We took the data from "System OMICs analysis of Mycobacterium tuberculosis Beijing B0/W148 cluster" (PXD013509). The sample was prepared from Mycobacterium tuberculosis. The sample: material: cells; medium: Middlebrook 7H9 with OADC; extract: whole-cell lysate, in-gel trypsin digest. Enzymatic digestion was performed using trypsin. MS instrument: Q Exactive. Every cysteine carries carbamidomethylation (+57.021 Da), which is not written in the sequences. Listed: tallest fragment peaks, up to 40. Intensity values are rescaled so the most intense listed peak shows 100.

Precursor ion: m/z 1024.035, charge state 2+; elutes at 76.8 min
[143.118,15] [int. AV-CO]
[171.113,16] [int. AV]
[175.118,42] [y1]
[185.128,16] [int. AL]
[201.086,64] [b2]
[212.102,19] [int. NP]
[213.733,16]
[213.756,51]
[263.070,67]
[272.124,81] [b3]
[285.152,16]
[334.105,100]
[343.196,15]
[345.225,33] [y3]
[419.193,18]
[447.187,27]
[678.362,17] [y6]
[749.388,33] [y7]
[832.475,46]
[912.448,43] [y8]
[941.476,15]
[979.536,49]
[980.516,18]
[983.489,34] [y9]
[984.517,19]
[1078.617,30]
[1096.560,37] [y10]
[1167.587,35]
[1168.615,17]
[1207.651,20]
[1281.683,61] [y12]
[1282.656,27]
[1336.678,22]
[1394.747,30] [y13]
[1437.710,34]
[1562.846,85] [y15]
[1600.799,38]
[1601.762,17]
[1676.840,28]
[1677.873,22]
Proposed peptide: AEAVNPALNALAYAAFDVAR
Chance of being right: 99%
Modified residues: none | Formula: C92H143N25O28 | Matched intensity: 46% | Protein match: Putative amidase AmiC (amiC, P9WQ95) | Position in protein: 42-61 | Order not fixed by the main ion series: A1-E2, V4-N5, P6-A7, N9-A10, A15-D17, V18-A19